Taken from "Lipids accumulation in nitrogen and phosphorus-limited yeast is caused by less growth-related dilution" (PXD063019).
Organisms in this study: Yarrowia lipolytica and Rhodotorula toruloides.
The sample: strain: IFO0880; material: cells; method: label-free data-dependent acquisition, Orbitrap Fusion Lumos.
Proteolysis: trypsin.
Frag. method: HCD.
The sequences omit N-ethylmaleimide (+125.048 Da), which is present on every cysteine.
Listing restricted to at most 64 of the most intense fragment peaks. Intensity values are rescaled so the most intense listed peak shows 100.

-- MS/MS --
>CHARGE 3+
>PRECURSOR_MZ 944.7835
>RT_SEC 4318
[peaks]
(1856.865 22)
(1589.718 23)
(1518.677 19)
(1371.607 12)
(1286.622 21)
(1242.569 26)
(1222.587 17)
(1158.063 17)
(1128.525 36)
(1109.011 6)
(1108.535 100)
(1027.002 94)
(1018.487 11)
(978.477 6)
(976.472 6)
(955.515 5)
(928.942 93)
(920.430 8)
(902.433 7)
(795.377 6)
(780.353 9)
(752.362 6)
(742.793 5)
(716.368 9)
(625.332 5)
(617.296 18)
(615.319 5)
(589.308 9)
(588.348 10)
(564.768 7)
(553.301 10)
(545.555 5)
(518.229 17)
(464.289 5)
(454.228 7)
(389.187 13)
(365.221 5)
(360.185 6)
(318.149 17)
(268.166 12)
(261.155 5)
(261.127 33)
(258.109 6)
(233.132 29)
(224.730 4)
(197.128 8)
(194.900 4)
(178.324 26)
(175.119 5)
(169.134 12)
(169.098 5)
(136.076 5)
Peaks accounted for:
- y1, 175.119
- y7, 902.433
- y9, 1128.525
- y9^2+, 564.768
- y10, 1242.569
- y11, 1371.607
- y12, 1518.677
- y13, 1589.718
- y16, 1856.865
- y16^2+, 928.942
- y17^2+, 978.477
- y18^2+, 1027.002
- y19^2+, 1108.535
- y20^2+, 1158.063
- y21^2+, 1222.587
- y23^2+, 1286.622
- b2, 261.127
- b3, 318.149
- b4, 389.187
- b5, 518.229
- b6, 617.296
- b7, 780.353
- b9, 976.472
- y16-NH3^2+, 920.430
- y18-NH3^2+, 1018.487
- b2-CH4SO, 197.128
- b5-CH4SO, 454.228
- b6-CH4SO, 553.301
- b7-CH4SO, 716.368
- a2, 233.132
- a7, 752.362
- internal-PA, 169.098
- internal-GAE, 258.109
- internal-VPA, 268.166
- internal-PVPA, 365.221
- internal-PVPAV, 464.289
- internal-PAVAFE, 615.319
- imm Y, 136.076
Best match: M[+15.9949]LGAEVYPVPAVAFENPENYNHQAR
How sure: firm, 99%
PTMs: oxidation on M1
Molecular formula: C126H186N34O39S
Share of listed intensity explained: 87%
Bonds covered: 15 of 24
Measured neutral mass: 2831.329 Da
Order not shown by the fragments: M1-L2, P10-V12, P17-E18, N19-A24